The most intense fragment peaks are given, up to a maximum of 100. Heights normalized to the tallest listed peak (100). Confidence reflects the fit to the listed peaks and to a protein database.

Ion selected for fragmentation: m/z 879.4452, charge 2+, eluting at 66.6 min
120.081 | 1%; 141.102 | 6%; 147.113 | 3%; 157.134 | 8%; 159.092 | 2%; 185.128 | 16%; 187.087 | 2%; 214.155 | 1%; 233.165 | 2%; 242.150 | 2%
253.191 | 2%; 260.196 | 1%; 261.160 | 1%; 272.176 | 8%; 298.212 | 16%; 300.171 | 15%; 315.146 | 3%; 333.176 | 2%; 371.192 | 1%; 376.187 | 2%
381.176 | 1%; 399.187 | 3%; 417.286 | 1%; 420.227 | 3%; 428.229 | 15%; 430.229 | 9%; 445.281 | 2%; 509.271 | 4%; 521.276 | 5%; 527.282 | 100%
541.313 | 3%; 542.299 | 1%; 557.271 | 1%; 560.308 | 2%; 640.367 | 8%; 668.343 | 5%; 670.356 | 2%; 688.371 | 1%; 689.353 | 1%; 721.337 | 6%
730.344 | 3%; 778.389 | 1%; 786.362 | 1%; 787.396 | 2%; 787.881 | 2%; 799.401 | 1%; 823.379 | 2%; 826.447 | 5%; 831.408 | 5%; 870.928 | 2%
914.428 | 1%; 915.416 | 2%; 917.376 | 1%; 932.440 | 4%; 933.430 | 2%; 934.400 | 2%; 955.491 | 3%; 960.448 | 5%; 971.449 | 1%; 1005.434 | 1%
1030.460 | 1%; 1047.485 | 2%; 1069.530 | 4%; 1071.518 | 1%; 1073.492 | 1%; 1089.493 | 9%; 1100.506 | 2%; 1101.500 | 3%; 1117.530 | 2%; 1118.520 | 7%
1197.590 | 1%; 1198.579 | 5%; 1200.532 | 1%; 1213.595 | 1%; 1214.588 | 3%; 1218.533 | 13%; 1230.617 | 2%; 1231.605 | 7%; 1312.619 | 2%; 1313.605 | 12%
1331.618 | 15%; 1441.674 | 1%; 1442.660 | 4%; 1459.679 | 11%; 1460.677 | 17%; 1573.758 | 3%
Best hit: ALLFDQ[+0.9840]NEWLPPGEK (near certain)
PTMs: deamidation on Q6
Theoretical neutral mass: 1756.8672 Da
Intensity explained: 65%
Bonds covered: 12 of 14
Organism: Schizosaccharomyces pombe
Order not shown by the fragments: A1-L2, G13-E14
Explained peaks:
mz,ion
120.081,imm F
147.113,y1+
157.134,a2+
159.092,imm W
185.128,b2+
233.165,internal LF-CO
261.160,internal LF
272.176,internal WL-CO
298.212,b3+
300.171,internal WL
333.176,y3+
376.187,internal LFD
381.176,internal PPGE
417.286,a4+
430.229,y4+
445.281,b4+
509.271,y5-H2O+
527.282,y5+
542.299,b5-H2O+
560.308,b5+
640.367,y6+
689.353,b6+
786.362,b7-NH3+
826.447,y7+
870.928,parent-NH3++
914.428,b8-H2O+
915.416,b8-NH3+
932.440,b8+
955.491,y8+
1069.530,y9+
1100.506,b9-H2O+
1101.500,b9-NH3+
1118.520,b9+
1198.579,y10+
1213.595,b10-H2O+
1214.588,b10-NH3+
1231.605,b10+
1313.605,y11+
1442.660,y12-H2O+
1460.677,y12+
1573.758,y13+

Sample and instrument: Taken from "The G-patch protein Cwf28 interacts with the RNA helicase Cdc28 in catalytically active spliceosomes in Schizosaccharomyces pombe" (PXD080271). The sample was prepared from Schizosaccharomyces pombe. The sample: strain: h- cwf28-TAP::KanMX4; genotype: Cwf28 C-terminally TAP-tagged; material: tandem affinity purification eluate from cells; treatment: bait: Cwf28-TAP; medium: YE + 5S, 32 °C; extract: tandem affinity purification, tryptic digest. Proteolysis: trypsin. Run on LTQ Orbitrap Elite, fragmented with HCD.